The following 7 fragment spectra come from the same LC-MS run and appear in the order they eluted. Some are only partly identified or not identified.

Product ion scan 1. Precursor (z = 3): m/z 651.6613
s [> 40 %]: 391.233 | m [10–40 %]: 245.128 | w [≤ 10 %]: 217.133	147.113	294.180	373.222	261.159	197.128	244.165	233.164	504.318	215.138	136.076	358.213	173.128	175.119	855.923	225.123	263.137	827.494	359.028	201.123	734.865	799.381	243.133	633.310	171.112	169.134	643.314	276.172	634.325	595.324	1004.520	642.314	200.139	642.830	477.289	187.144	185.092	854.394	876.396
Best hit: [+42.0106]-SLLEGQEAHYNNLPTPK
Confidence in the match: possible, 40%
Annotation:
  136.076 imm Y
  147.113 y1
  215.138 a2
  225.123 b2-H2O
  243.133 b2
  244.165 y2
  633.310 y11-H2O²⁺
  734.865 y13²⁺
  799.381 b7
  855.923 y15²⁺

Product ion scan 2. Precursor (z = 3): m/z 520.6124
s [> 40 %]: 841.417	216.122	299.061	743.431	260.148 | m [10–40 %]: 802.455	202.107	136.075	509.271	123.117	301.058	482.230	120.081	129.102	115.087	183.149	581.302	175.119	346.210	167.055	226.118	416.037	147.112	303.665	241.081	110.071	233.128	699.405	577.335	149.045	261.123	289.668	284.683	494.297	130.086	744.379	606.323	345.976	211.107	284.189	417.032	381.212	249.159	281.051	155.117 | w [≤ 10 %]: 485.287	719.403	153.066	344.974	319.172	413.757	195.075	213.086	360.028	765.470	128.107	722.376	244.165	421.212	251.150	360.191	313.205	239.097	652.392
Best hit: [+26.0157]-EKPQPIPYVYGSR
Confidence in the match: probable, 85%
Annotation:
  136.075 imm Y
  175.119 y1
  303.665 b5²⁺
  319.172 y3
  360.191 internal PYV
  381.212 b3
  421.212 y7²⁺
  482.230 y4
  509.271 b4
  581.302 y5
  606.323 b5
  719.403 b6
  841.417 y7

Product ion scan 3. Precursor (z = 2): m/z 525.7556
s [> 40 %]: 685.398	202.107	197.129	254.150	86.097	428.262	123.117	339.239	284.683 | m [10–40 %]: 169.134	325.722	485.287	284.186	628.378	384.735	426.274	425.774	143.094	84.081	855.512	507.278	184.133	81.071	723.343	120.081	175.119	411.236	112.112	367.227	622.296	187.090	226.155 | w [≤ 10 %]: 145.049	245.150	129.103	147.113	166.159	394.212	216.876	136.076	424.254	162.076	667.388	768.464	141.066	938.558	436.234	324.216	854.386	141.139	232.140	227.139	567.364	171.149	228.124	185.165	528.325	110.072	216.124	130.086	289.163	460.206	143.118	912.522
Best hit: [+26.0157]-LGMTDAFGGR
Confidence in the match: likely, 70%
Annotation:
  86.097 imm L/I
  112.112 a1
  120.081 imm F
  169.134 a2
  175.119 y1
  197.129 b2
  232.140 y2
  289.163 y3
  436.234 y4
  622.296 y6
  723.343 y7
  854.386 y8

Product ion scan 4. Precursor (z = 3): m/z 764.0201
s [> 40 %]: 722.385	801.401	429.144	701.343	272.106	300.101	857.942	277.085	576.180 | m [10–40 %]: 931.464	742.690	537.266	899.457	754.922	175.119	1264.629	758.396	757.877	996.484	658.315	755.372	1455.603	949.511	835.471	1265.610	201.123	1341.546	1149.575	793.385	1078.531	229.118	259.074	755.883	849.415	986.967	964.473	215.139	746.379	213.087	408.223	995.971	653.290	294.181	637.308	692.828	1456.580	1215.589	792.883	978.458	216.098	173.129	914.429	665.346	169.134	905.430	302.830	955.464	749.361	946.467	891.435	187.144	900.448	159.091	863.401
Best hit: C[+39.9949]GVEM[+15.9949]LSLHDAENIGKENFK
Confidence in the match: likely, 70%
Annotation:
  173.129 internal LS-CO
  201.123 internal LS
  229.118 internal VE
  259.074 internal EM[+15.9949]-H2O
  272.106 a3
  277.085 internal EM[+15.9949]
  294.181 y2
  300.101 b3
  408.223 y3
  429.144 b4
  537.266 y4
  576.180 b5
  692.828 y12-NH3²⁺
  701.343 y12²⁺
  722.385 y6
  742.690 precursor-CH4SO³⁺
  749.361 y13-NH3²⁺
  757.877 y13²⁺
  792.883 y14-NH3²⁺
  793.385 y14-NH3²⁺ isotope
  801.401 y14²⁺
  835.471 y7
  857.942 y15²⁺
  899.457 y16-CH4SO²⁺
  931.464 y16²⁺
  949.511 y8
  986.967 y17-H2O²⁺
  995.971 y17²⁺
  1264.629 y11
  1341.546 b12
  1455.603 b13

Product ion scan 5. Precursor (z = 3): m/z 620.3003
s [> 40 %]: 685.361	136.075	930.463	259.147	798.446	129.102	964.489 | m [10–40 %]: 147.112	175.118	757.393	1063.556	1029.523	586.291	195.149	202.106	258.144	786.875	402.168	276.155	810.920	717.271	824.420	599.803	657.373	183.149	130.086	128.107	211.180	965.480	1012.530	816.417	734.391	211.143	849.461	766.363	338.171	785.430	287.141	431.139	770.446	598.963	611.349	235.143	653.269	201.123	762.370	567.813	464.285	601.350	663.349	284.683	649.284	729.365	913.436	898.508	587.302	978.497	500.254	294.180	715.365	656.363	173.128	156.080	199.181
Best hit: [+26.0157]-M[+15.9949]LDAEDIVNTARPDEK
Confidence in the match: probable, 85%
Annotation:
  129.102 y1-H2O
  130.086 y1-NH3
  147.112 y1
  258.144 y2-H2O
  259.147 a2
  276.155 y2
  287.141 b2
  338.171 b3-CH4SO
  402.168 b3
  431.139 internal DAED
  598.963 precursor-CH4SO³⁺
  715.365 y6
  717.271 b6
  729.365 y13²⁺
  766.363 b7-CH4SO
  786.875 y14²⁺
  816.417 y7
  913.436 y8-NH3
  930.463 y8
  1029.523 y9

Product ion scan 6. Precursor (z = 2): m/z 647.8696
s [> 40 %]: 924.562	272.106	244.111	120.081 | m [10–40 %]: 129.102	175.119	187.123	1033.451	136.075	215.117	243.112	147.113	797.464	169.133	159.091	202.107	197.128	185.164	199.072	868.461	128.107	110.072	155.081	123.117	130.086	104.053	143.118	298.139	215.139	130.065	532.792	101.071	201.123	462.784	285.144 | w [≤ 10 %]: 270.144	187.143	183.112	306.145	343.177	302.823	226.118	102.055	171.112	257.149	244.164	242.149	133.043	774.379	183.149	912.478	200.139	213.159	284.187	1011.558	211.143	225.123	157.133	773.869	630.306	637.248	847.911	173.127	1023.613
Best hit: none found

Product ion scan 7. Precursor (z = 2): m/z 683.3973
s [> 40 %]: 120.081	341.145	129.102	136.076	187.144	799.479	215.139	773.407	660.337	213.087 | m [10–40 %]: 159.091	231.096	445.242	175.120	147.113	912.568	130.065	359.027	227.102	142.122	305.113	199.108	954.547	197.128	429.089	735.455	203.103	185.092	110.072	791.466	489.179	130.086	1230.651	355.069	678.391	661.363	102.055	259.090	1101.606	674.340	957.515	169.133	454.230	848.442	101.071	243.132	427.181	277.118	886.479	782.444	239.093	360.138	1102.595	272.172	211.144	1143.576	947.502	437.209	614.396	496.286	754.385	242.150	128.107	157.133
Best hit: [+26.0157]-EANLLNAVIVQR
Confidence in the match: probable, 90%
Annotation:
  101.071 imm Q
  102.055 imm E
  175.120 y1
  199.108 a2
  227.102 b2
  341.145 b3
  437.209 b4-NH3
  454.230 b4
  614.396 y5
  782.444 y7-NH3
  799.479 y7
  912.568 y8

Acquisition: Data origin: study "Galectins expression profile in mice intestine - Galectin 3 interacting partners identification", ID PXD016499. Taxonomy: Mus musculus. Conditions of this sample: strain: C57BL/6; material: jejunum enterocytes. Peptides were produced with trypsin as the protease. Fragment ions were generated by HCD.